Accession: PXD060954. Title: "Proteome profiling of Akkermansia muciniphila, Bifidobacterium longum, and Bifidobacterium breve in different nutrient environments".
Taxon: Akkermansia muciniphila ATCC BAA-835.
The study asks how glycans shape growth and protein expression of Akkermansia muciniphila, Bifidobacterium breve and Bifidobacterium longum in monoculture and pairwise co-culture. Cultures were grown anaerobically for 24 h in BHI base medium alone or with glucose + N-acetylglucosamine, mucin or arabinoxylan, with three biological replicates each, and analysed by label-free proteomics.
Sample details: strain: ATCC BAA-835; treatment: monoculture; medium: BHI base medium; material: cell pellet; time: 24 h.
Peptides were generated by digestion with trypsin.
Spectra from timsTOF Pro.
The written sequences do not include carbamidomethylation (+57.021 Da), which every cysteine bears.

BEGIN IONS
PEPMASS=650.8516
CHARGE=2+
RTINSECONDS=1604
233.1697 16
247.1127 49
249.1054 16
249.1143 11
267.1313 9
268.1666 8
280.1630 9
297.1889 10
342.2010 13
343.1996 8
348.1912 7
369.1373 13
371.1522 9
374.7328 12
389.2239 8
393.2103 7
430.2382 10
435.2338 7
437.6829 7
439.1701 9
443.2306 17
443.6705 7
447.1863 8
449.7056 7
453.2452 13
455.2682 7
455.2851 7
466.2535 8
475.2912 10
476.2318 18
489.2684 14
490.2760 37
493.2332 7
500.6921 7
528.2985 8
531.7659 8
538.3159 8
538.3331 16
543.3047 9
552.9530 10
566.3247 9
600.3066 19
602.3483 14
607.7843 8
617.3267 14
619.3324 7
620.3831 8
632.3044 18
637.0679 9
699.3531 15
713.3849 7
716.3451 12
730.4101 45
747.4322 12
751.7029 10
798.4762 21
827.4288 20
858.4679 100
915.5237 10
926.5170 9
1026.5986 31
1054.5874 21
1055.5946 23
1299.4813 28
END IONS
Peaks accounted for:
  247.1127 y2 +PM
  443.2306 y4 +PV
  699.3531 y6 +QQ
  342.2010 b3 +LLD
  489.2684 b4 +F
  602.3483 b5 +L
  730.4101 b6 +Q
  858.4679 b7 +Q
  1054.5874 b9 +PV
  713.3849 b6-NH3
  1026.5986 a9
  453.2452 QQPV internal
  1055.5946 b9 isotope
Ranking: {"LLDFLQQPVPM": "confident"}
Calculated mass: 1299.6897 Da | Precursor mass error: -0.8 ppm | Backbone bonds with an ion: 6 of 10 | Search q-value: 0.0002 | Protein: Metal dependent phosphohydrolase (Amuc_0937, B2UQN4) | Precursor neutral mass: 1299.689 Da | Specificity: one end was not made by the enzyme | Residues whose order the peaks leave open: L1-D3, P8-V9, P10-M11